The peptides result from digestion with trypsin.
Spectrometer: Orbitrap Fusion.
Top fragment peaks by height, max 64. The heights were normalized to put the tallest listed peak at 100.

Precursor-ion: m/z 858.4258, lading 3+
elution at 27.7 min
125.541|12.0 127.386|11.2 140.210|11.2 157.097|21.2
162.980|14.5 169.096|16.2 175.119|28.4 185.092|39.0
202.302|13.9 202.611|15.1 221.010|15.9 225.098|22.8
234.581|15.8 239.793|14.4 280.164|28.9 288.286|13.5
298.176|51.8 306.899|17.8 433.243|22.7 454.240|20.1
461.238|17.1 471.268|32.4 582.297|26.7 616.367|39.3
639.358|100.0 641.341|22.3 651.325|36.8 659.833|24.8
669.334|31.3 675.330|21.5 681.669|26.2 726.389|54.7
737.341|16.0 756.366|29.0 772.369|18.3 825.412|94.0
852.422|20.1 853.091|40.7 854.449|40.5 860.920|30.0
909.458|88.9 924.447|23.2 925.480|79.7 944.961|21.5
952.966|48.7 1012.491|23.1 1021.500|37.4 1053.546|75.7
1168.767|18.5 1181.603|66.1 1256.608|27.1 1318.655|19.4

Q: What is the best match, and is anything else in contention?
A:
1. SPLYAHSPAPYAHQQAQSPAPQAR (firm, 99%)

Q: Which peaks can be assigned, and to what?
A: 639.358 -> y6 | 825.412 -> y15++ | 909.458 -> y17++ | 925.480 -> y9 | 1053.546 -> y10 | 1181.603 -> y11 | 726.389 -> y7 | 298.176 -> b3 | 952.966 -> y18++ | 854.449 -> y8 | 185.092 -> b2 | 1021.500 -> b10 | 651.325 -> b6-H2O | 471.268 -> y4 | 669.334 -> b6 | 860.920 -> y16++ | 756.366 -> b7 | 280.164 -> b3-H2O | 175.119 -> y1 | 582.297 -> y11-H2O++ | 659.833 -> y12++ | 924.447 -> b9 | 1012.491 -> y19-H2O++ | 225.098 -> HS internal | 433.243 -> a4 | 641.341 -> a6 | 157.097 -> a2 | 852.422 -> precursor-H2O+++ | 454.240 -> y4-NH3 | 1318.655 -> y12 | 461.238 -> b4 | 169.096 -> PA internal

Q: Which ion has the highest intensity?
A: m/z 639.358 is identified as y6, representing the last 6 residues (PAPQAR), charge 1+.